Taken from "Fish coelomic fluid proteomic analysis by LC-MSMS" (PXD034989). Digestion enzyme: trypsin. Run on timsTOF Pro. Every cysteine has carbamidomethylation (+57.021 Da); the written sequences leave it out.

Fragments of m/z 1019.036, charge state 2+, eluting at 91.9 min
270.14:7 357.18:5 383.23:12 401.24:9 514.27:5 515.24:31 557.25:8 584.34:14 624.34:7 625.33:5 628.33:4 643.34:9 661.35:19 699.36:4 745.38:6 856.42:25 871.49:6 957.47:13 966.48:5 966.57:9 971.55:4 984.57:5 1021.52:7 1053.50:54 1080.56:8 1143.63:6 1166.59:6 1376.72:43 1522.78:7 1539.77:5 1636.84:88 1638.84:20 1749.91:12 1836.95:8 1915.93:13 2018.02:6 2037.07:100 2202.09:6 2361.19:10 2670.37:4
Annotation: b3-18 at 270.14 | b4-18 at 383.23 | b4 at 401.24 | int(PYPII) at 584.34 | b6-18 at 643.34 | b6 at 661.35 | b8 at 871.49 | b9-18 at 966.57 | b9 at 984.57 | y9 at 1053.50 | y10 at 1166.59 | y12 at 1376.72 | y13 at 1539.77 | y14 at 1636.84 | y15 at 1749.91 | y16 at 1836.95 | precursor at 2037.07
Candidate peptides:
1. TVSLPYPIIPFSSETVMR (confidence 90%)
Modified residues: none
Monoisotopic mass: 2036.0652 Da
Intensity explained: 66%
Bonds covered: 7 of 17
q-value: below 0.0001
Neutral mass: 2036.057 Da
Order not fixed by the main ion series: T1-V2, P7-I8, P10-R18